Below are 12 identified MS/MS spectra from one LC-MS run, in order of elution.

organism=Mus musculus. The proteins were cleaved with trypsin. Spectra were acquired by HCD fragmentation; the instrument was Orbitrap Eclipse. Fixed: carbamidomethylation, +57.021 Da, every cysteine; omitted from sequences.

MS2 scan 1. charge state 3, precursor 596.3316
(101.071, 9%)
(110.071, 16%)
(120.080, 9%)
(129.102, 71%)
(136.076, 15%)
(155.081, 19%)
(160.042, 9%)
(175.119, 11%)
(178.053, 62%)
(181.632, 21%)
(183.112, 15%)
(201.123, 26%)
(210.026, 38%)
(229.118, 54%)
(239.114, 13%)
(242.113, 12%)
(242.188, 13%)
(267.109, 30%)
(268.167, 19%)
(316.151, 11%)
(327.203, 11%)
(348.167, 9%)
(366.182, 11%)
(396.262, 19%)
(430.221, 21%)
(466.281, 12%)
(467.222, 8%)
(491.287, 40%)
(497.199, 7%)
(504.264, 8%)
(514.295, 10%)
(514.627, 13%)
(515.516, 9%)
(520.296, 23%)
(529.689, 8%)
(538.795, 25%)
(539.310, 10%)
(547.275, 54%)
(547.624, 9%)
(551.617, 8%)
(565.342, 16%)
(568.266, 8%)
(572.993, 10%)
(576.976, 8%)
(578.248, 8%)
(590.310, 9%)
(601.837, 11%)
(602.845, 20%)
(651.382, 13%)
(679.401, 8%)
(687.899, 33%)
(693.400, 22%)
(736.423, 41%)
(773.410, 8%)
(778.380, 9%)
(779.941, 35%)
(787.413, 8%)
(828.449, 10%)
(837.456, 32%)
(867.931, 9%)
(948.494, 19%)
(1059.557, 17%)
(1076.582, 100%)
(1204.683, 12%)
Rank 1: IDSPGLKPASQQVYRK - firm
Error: -0.4 ppm | Protein match: Zona occludens protein 1 (Tjp1, B9EHJ3) | Taxon: Mus musculus
Peak identities: 1076.582: y9, 129.102: y1-H2O, 229.118: b2, 736.423: y13^2, 491.287: y13^3, 779.941: y14^2, 687.899: y12^2, 837.456: y15^2, 201.123: a2, 538.795: y9^2, 520.296: y14^3, 693.400: y5, 602.845: y10^2, 396.262: int PGLK, 268.167: int PGL, 1059.557: y9-NH3, 565.342: y4, 136.076: immonium Y, 1204.683: y10, 466.281: y3, 242.113: int SPG, 316.151: b3, 828.449: y15-H2O^2, 101.071: immonium Q

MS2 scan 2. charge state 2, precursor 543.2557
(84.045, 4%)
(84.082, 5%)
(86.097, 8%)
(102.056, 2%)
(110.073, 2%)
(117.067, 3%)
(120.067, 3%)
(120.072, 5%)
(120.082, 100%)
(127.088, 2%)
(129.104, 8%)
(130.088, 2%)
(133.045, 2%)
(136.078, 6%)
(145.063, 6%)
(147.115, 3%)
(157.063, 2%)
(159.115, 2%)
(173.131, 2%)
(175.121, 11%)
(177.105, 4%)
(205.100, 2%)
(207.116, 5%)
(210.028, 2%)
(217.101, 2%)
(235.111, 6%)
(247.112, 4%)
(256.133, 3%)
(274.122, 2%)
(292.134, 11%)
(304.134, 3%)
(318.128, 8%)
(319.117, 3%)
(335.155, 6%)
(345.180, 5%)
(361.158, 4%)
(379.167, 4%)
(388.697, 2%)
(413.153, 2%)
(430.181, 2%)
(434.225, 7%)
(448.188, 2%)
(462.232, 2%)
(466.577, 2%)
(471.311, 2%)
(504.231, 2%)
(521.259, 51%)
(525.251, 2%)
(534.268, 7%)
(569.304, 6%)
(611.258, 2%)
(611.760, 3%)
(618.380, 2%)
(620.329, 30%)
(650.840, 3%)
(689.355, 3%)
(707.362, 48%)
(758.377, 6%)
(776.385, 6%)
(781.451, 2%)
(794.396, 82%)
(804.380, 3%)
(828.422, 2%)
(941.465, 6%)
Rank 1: SGFSSVSVCR - firm
Error: -0.3 ppm
Peak identities: 120.082: immonium F, 794.396: y7, 521.259: y4, 707.362: y6, 620.329: y5, 292.134: b3, 175.121: y1, 318.128: y2-NH3, 434.225: y3, 335.155: y2, 235.111: int FS, 776.385: y7-H2O, 941.465: y8, 145.063: b2, 207.116: int FS-CO, 345.180: y6-H2O^2, 379.167: b4, 361.158: b4-H2O, 177.105: int GF-CO, 689.355: y6-H2O, 117.067: a2, 274.122: b3-H2O, 504.231: y4-NH3, 462.232: y8-H2O^2, 388.697: y7-H2O^2, 217.101: int FS-H2O, 448.188: b5-H2O, 133.045: immonium C(cam), 205.100: int GF

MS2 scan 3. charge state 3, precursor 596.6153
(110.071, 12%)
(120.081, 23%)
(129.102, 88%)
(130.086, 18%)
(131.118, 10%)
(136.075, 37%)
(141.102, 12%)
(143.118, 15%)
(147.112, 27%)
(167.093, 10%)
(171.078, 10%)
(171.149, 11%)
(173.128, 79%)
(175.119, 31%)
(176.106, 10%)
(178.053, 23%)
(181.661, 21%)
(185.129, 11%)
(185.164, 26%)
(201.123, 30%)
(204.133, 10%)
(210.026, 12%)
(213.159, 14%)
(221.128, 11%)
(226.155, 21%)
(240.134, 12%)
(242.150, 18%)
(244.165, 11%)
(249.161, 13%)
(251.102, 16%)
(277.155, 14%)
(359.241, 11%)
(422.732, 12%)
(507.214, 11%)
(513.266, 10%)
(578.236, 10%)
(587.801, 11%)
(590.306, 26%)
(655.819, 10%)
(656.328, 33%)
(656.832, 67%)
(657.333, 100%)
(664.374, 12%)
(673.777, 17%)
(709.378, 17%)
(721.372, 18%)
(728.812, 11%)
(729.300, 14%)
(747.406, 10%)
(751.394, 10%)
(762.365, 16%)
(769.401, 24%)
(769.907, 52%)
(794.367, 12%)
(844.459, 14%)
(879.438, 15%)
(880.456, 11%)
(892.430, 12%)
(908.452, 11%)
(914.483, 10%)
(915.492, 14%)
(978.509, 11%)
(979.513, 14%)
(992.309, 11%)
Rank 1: SILQSM[Oxidation]GM[Oxidation]EDAFNKGK - good
Error: +0.6 ppm | Protein match: Plasminogen activator inhibitor 2, macrophage (Serpinb2, P12388) | Taxon: Mus musculus
Peak identities: 129.102: y1-H2O, 173.128: a2, 201.123: b2, 147.112: y1, 120.081: immonium F, 130.086: y1-NH3, 673.777: y12^2, 762.365: y7-NH3, 729.300: y13-NH3^2, 664.374: y6, 794.367: y14^2, 908.452: y8, 728.812: y13-H2O^2, 204.133: y2

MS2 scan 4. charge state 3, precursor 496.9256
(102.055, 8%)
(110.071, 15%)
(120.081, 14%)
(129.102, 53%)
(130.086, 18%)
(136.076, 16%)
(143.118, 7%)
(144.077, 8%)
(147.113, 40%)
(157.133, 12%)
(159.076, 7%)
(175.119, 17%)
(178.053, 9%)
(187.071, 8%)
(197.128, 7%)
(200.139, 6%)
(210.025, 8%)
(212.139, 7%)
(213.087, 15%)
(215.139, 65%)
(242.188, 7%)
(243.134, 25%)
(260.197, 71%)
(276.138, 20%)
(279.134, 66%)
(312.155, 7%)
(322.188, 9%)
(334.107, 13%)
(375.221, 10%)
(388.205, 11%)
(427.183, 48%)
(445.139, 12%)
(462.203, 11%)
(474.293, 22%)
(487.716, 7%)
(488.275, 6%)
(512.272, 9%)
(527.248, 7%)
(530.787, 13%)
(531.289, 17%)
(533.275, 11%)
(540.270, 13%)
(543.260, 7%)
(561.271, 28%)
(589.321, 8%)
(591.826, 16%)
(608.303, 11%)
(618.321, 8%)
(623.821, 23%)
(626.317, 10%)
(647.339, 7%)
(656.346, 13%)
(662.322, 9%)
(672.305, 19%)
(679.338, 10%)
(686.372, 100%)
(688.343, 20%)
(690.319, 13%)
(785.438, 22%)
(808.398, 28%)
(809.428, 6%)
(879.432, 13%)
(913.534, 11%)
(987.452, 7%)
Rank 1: IEGEM[Oxidation]KVPDVDIK - firm
Error: +0.6 ppm | Protein match: AHNAK nucleoprotein (Ahnak, E9Q616) | Taxon: Mus musculus
Peak identities: 686.372: y6, 260.197: y2, 215.139: a2, 129.102: y1-H2O, 427.183: int PDVD, 147.113: y1, 243.134: b2, 623.821: y11^2, 474.293: y4, 785.438: y7, 276.138: int M[Oxidation]K, 688.343: y12^2, 130.086: y1-NH3, 531.289: y9^2+i, 591.826: y11-CH4SO^2, 213.087: int PD, 656.346: y12-CH4SO^2, 530.787: y9^2, 540.270: int PDVDI, 334.107: int GEM[Oxidation], 913.534: y8, 462.203: int GEM[Oxidation]K, 679.338: y12-H2O^2, 375.221: y3, 589.321: y5, 102.055: immonium E, 187.071: int EG, 312.155: int VPD, 197.128: int VP, 242.188: y2-H2O, 159.076: int EG-CO

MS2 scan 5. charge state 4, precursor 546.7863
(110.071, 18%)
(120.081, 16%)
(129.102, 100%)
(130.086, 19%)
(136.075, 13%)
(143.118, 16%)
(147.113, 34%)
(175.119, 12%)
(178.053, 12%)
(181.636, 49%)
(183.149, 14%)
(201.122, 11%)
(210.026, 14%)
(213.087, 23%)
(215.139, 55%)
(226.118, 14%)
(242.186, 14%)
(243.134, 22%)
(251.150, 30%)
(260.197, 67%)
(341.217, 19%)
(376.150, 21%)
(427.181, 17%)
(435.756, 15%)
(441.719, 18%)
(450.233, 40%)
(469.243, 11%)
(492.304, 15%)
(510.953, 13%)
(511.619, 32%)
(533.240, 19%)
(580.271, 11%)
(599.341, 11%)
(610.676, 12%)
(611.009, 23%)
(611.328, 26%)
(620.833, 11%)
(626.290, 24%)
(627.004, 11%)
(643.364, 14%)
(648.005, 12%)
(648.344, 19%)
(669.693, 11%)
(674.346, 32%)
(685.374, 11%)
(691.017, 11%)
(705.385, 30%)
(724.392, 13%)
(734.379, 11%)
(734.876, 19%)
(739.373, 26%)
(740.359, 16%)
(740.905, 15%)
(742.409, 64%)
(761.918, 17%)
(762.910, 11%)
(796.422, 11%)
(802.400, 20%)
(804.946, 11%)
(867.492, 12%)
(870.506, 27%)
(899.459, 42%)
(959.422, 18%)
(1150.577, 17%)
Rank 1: IEGEM[Oxidation]KAPDVDIKGPNVDIK - firm
Error: +0.8 ppm | Protein match: AHNAK nucleoprotein (Ahnak, E9Q616) | Taxon: Mus musculus
Peak identities: 129.102: y1-H2O, 260.197: y2, 742.409: y7, 215.139: a2, 147.113: y1, 705.385: y13^2, 870.506: y8, 243.134: b2, 648.344: y12-NH3^2, 130.086: y1-NH3, 427.181: int PDVD, 492.304: y9^2, 740.905: y14^2, 435.756: y8^2, 242.186: y2-H2O, 724.392: y7-H2O, 648.005: y18^3, 804.946: y15^2, 599.341: y11^2, 691.017: y19^3

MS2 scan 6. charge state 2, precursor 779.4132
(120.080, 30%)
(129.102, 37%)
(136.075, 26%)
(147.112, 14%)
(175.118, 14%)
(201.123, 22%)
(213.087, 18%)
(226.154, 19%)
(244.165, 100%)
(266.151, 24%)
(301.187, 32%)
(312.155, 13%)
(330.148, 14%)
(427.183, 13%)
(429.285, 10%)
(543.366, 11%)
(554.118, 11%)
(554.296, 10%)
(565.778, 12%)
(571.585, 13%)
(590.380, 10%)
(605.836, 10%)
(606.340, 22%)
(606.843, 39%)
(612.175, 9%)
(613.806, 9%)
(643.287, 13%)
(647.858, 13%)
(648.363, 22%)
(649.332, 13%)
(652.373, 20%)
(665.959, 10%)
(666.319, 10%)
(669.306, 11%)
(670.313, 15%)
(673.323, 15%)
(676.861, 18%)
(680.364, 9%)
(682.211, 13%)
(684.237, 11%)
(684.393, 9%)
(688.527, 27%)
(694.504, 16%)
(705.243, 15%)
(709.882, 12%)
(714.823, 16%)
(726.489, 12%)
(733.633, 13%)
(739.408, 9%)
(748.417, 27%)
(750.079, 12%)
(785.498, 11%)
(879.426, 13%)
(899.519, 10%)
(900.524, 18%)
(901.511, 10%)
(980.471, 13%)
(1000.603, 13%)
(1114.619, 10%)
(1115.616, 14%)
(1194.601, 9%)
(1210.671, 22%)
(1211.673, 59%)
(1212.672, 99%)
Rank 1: ISM[Oxidation]PDVDLELKGPK - firm
Error: -0.1 ppm | Protein match: AHNAK nucleoprotein (Ahnak, E9Q616) | Taxon: Mus musculus
Peak identities: 244.165: y2, 129.102: y1-H2O, 301.187: y3, 1210.671: y11, 201.123: b2, 226.154: y2-H2O, 330.148: b3-H2O, 147.112: y1, 427.183: int PDVD, 312.155: int PDV, 669.306: int PDVDLE, 605.836: y11^2, 899.519: y8, 429.285: y4

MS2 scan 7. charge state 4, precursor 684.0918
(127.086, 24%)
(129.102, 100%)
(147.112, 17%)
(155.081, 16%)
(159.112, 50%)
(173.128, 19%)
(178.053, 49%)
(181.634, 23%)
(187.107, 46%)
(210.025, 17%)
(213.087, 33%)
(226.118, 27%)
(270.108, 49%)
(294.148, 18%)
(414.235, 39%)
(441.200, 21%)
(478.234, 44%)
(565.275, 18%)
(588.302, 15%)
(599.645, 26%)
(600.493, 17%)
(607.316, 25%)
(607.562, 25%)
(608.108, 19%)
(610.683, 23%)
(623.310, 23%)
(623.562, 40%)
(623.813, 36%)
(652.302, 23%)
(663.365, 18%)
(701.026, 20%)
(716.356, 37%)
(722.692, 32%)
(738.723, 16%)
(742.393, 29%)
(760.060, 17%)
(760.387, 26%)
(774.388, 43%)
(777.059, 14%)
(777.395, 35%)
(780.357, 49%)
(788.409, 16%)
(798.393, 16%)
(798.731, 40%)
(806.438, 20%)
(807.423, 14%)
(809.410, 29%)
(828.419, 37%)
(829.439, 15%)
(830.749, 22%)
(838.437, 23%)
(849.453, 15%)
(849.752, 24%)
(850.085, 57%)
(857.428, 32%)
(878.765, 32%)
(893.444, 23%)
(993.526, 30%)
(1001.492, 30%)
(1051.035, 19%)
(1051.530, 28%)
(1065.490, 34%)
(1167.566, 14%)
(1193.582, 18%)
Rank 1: VSGPDLDM[Oxidation]NLKGPSLKGDLGASSPSM[Oxidation]K - firm
Error: +0.7 ppm | Protein match: AHNAK nucleoprotein (Ahnak, E9Q616) | Taxon: Mus musculus
Peak identities: 129.102: y1-H2O, 850.085: y25^3+i, 159.112: a2, 780.357: y8, 270.108: int GPD, 187.107: b2, 478.234: y4, 774.388: y16^2, 798.731: y23^3+i, 623.562: y24^4+i, 414.235: y4-CH4SO, 716.356: y8-CH4SO, 623.813: y24^4+2i, 1065.490: y11, 878.765: y26^3, 1001.492: y11-CH4SO, 742.393: y16-CH4SO^2, 226.118: b3-H2O, 849.752: y25^3, 838.437: y17^2, 652.302: y6, 893.444: y9, 623.310: y24^4, 830.749: y24^3, 441.200: int PDLD, 806.438: y17-CH4SO^2, 1193.582: y12, 565.275: y5, 294.148: y2, 147.112: y1, 760.060: y22^3, 798.393: y23^3, 829.439: y17-H2O^2, 588.302: y6-CH4SO

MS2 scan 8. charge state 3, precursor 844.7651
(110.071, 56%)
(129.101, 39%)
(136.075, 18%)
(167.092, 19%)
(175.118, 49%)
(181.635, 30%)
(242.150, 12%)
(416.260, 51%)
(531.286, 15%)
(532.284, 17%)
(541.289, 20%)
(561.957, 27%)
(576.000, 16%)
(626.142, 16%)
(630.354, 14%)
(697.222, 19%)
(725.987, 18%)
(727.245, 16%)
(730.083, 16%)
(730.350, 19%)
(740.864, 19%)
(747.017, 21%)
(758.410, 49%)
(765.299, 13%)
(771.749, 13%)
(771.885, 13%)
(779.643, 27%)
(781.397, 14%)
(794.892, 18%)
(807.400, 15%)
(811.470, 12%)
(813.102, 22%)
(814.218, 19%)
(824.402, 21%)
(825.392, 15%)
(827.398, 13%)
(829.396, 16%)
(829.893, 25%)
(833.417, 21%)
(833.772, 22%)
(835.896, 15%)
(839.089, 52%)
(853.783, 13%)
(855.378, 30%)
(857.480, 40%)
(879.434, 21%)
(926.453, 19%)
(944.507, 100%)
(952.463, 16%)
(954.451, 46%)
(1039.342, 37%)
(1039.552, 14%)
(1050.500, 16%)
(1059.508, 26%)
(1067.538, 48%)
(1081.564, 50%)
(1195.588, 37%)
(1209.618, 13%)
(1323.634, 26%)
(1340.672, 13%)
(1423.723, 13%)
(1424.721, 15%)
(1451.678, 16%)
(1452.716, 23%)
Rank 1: [Gln->pyro-Glu]-QLESEREVLQQQHSVQVDQLR - firm
Error: +0.3 ppm | Protein match: NF-kappa-B essential modulator (Ikbkg, O88522) | Taxon: Mus musculus
Peak identities: 944.507: y8, 110.071: immonium H, 839.089: precursor-NH3^3, 416.260: y3, 1081.564: y9, 175.118: y1, 758.410: y6, 1067.538: b9, 954.451: b8, 857.480: y7, 1195.588: b10, 855.378: b7, 1323.634: b11, 829.893: b14-NH3^2, 879.434: b15-NH3^2, 541.289: y9^2, 926.453: a8, 794.892: b13^2, 532.284: y9-H2O^2, 1050.500: b9-NH3, 829.396: b14-H2O^2, 531.286: y4, 781.397: y13-NH3^2, 630.354: y5, 1209.618: y10, 242.150: int LQ

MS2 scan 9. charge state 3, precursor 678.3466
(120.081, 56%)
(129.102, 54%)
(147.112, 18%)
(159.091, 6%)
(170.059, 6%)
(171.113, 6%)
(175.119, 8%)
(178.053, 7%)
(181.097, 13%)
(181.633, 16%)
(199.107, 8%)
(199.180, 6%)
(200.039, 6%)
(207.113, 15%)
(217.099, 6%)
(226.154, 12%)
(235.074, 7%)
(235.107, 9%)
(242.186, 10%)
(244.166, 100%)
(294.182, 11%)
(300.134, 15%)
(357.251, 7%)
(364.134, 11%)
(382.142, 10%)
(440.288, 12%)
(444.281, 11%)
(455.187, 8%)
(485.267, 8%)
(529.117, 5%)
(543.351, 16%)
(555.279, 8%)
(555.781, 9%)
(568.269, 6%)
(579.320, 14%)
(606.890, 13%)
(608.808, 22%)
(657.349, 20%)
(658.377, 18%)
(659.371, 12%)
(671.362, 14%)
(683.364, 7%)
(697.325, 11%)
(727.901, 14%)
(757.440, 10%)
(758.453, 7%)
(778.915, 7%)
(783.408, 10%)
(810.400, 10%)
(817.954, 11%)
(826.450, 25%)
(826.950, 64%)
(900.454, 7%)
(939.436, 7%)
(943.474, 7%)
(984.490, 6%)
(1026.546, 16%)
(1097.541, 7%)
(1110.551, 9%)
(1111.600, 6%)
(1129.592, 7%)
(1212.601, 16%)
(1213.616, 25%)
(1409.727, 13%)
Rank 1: FSM[Oxidation]PTLKGEGPDVDVSLPK - firm
Error: -0.4 ppm | Protein match: AHNAK nucleoprotein (Ahnak, E9Q616) | Taxon: Mus musculus
Peak identities: 244.166: y2, 120.081: immonium F, 129.102: y1-H2O, 826.450: y16^2, 147.112: y1, 658.377: y6, 1212.601: y12, 543.351: y5, 1026.546: y10, 207.113: a2, 440.288: int PTLK, 226.154: y2-H2O, 444.281: y4, 364.134: b3-H2O, 757.440: y7, 382.142: b3, 235.107: b2, 485.267: y9^2, 357.251: y3, 943.474: y18^2, 217.099: b2-H2O

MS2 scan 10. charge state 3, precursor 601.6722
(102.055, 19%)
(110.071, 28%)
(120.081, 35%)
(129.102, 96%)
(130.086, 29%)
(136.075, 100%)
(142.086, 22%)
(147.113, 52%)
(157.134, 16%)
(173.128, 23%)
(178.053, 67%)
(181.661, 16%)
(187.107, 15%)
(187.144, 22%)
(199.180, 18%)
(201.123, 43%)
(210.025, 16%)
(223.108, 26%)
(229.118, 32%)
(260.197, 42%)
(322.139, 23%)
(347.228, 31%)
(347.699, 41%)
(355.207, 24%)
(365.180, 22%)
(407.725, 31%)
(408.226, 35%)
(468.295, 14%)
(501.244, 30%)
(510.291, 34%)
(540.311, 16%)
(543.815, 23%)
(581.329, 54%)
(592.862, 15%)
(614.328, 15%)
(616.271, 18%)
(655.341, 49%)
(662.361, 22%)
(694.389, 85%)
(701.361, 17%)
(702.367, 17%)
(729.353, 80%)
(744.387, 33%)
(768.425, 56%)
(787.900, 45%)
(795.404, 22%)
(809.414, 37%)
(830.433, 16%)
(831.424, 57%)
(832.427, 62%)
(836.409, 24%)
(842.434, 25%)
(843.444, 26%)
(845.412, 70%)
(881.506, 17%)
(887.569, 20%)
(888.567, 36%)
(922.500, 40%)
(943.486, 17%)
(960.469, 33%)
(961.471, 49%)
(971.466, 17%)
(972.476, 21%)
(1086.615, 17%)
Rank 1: DLKPSNILLDPELHAK - firm
Error: +0.5 ppm | Protein match: Receptor-interacting serine/threonine-protein kinase 3 (Ripk3, Q9QZL0) | Taxon: Mus musculus
Peak identities: 129.102: y1-H2O, 694.389: y6, 768.425: b7, 147.113: y1, 655.341: b6, 201.123: a2, 347.699: y6^2, 922.500: y8, 809.414: y7, 229.118: b2, 130.086: y1-NH3, 110.071: immonium H, 355.207: y3, 102.055: immonium E, 881.506: b8, 468.295: y4
Another precursor seems to contribute: IDTRNELESYAYSLK, charge 3, m/z 601.30; its peaks: 260.197: y2, 347.228: y3, 510.291: y4, 581.329: y5, 729.353: b6, 831.424: y7, 842.434: b7, 960.469: y8

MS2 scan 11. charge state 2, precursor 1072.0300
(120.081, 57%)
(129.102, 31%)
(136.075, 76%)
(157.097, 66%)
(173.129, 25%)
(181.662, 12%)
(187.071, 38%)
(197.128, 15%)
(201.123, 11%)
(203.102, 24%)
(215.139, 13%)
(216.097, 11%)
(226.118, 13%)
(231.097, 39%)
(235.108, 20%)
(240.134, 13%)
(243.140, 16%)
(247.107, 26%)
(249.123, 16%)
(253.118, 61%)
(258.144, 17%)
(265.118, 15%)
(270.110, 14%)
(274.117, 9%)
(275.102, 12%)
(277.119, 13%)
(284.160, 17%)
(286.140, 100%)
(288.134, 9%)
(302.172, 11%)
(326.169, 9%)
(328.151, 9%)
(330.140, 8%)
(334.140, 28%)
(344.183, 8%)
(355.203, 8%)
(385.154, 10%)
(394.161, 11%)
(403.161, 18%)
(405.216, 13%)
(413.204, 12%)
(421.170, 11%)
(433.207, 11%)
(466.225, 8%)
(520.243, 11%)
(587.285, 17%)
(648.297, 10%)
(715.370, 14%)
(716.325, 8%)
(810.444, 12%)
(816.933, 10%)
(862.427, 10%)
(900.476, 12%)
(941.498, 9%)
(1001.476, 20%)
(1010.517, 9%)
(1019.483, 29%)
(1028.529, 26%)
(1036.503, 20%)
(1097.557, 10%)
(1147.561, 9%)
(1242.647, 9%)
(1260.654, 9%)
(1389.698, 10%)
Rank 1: VGEFSGANKEKLEASITEYA - firm
Error: -1.2 ppm | Protein match: Thioredoxin (Txn, P10639) | Taxon: Mus musculus
Peak identities: 286.140: b3, 136.075: immonium Y, 157.097: b2, 253.118: y2, 120.081: immonium F, 231.097: int TE, 187.071: int GE, 129.102: a2, 1019.483: b10, 334.140: int GEF, 173.129: int SI-CO, 203.102: int TE-CO, 1001.476: b10-H2O, 235.108: y2-H2O, 284.160: int SIT-H2O, 258.144: a3, 249.123: int EF-CO, 197.128: int IT-H2O, 215.139: int IT, 277.119: int EF, 405.216: a4, 394.161: int TEY, 421.170: int GEFS, 433.207: b4, 216.097: int SGA, 302.172: int SIT, 201.123: int SI, 520.243: b5, 1389.698: b13, 648.297: b7, 326.169: int ITE-H2O, 1242.647: b12-H2O, 1147.561: b11, 1260.654: b12, 344.183: int ITE, 330.140: int SGAN

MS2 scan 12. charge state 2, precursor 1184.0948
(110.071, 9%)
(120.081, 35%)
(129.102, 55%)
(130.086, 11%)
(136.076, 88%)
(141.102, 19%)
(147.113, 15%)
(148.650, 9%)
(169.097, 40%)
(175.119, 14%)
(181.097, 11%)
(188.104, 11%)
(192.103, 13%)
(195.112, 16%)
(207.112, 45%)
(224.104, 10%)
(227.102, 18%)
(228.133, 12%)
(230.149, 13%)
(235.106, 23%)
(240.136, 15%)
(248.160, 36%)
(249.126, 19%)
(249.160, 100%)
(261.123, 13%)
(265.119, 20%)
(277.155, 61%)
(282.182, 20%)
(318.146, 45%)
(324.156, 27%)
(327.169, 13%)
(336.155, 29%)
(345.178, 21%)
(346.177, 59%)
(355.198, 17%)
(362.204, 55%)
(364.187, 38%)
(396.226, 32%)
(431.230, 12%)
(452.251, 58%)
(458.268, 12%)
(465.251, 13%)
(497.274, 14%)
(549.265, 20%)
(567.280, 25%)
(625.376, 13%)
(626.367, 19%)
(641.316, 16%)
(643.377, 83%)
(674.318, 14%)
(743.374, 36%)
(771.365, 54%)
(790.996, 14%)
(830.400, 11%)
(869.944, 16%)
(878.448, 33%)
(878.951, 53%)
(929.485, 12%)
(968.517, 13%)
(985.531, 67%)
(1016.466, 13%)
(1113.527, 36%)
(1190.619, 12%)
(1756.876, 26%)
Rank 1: YLSFTPPEKDGFPSGTPALNTK - good
Error: -1.8 ppm | Protein match: Serine/threonine-protein kinase PAK 2 (Pak2, Q8CIN4) | Taxon: Mus musculus
Peak identities: 249.160: a2, 136.076: immonium Y, 643.377: y6, 985.531: y10, 277.155: b2, 346.177: b3-H2O, 452.251: int PPEK, 362.204: y3, 129.102: y1-H2O, 878.951: y17^2+i, 318.146: int SFT-H2O, 207.112: int SF-CO, 169.097: int PA, 364.187: b3, 248.160: y2, 120.081: immonium F, 878.448: y17^2, 396.226: int PALN, 336.155: int SFT, 324.156: int PPE, 567.280: int PPEKD, 235.106: int SF, 345.178: y3-NH3, 282.182: int PAL, 141.102: int PA-CO, 227.102: int PE, 355.198: int PEK, 195.112: int PP, 869.944: y17-NH3^2, 147.113: y1, 674.318: int PEKDGF, 497.274: int PALNT, 230.149: y2-H2O, 228.133: int LN, 130.086: y1-NH3